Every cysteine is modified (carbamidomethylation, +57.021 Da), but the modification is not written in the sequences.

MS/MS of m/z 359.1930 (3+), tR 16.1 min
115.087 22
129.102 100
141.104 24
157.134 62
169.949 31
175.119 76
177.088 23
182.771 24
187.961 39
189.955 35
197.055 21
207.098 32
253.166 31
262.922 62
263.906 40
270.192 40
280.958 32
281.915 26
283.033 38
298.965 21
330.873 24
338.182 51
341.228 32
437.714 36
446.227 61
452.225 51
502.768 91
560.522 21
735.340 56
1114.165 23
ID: ALRPADNYR (99%)
PTMs: none
Chemical formula: C46H74N16O14
Share of listed intensity explained: 45%
Ion assignments: 157.134 (a2), 175.119 (y1), 270.192 (internal LR), 338.182 (y2), 341.228 (b3), 437.714 (y7-17(2+)), 446.227 (y7(2+)), 452.225 (y3), 502.768 (y8(2+)), 735.340 (y6)

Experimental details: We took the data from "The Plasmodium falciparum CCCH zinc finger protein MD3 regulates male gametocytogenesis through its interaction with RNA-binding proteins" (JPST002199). Sample details: organism: Plasmodium falciparum. The enzyme used for digestion was trypsin. These are HCD spectra.